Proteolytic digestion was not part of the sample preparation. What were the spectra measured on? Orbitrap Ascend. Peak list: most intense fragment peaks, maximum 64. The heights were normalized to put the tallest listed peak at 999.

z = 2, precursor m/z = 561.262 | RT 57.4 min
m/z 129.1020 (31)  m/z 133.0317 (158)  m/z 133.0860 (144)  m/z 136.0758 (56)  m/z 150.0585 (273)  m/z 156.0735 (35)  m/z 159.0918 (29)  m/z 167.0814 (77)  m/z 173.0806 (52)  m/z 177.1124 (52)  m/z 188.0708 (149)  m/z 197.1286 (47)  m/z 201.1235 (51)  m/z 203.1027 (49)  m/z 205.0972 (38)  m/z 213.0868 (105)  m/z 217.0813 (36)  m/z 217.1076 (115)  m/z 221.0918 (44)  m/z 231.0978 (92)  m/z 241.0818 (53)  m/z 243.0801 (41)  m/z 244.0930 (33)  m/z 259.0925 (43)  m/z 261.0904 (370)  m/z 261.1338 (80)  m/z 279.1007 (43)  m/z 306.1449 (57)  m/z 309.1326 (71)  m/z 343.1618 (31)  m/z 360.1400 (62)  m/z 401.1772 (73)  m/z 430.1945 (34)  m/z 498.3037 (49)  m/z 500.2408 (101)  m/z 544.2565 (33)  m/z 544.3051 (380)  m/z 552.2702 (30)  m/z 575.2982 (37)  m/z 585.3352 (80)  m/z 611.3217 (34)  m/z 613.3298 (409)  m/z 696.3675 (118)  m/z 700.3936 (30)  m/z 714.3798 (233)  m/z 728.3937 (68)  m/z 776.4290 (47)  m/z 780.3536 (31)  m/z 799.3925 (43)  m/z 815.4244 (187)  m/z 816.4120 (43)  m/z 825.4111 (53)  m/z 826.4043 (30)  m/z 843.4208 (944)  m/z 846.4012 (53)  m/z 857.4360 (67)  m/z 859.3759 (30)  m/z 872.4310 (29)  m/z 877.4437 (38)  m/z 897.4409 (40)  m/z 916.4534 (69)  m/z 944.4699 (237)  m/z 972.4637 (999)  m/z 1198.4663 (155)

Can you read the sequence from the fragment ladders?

Since the precursor at m/z 561.262 has charge 2+, its neutral mass is 1120.509 Da.

Stepping through the y ions from the C-terminus, beginning from water plus a proton (19.018):
y1 150.0585: +131.0407 = M
y2 279.1007: +129.0422 = E
y(n) 877.4437: +598.3430 = a gap that this step does not resolve
Difference between MH+ and the last y ion: 244.07 = perhaps D + E, or M(+15.99) + P (order unknown)

b-ion ladder, read starting at the N-terminus, from a single proton (1.007):
b(n) 401.1772: +400.1699 = a gap that this step does not resolve
b(n) 500.2408: +99.0636 = V
b(n) 613.3298: +113.0890 = L/I
b(n) 714.3798: +101.0500 = T
b(n) 843.4208: +129.0410 = E
b(n) 972.4637: +129.0429 = E
From the final b ion to the full peptide (MH+, water subtracted): 131.04 = M

Between the cleavages of b 401.1772 and y 877.4437, by the precursor mass: 156.10 = R

From these steps alone: [244.07]RVLTEEM. Each L may be isoleucine.

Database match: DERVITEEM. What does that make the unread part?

DE accounts for the 244.07 gap (calc. 244.070).
Whole peptide: calculated 1120.507 Da, measured 1120.509.

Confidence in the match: near certain
Fragment matches: y1 (150.0585), int. TE-CO (203.1027), int. TE-H2O (213.0868), a2 (217.0813), int. TE (231.0978), int. EE-H2O (241.0818), int. EE (259.0925), y2-H2O (261.0904), y2 (279.1007), int. TEE (360.1400), b3 (401.1772), int. ERVI (498.3037), b4 (500.2408), a5 (585.3352), b5 (613.3298), b6-H2O (696.3675), b6 (714.3798), a7 (815.4244), b7-H2O (825.4111), b7 (843.4208), y7 (877.4437), a8 (944.4699), b8 (972.4637)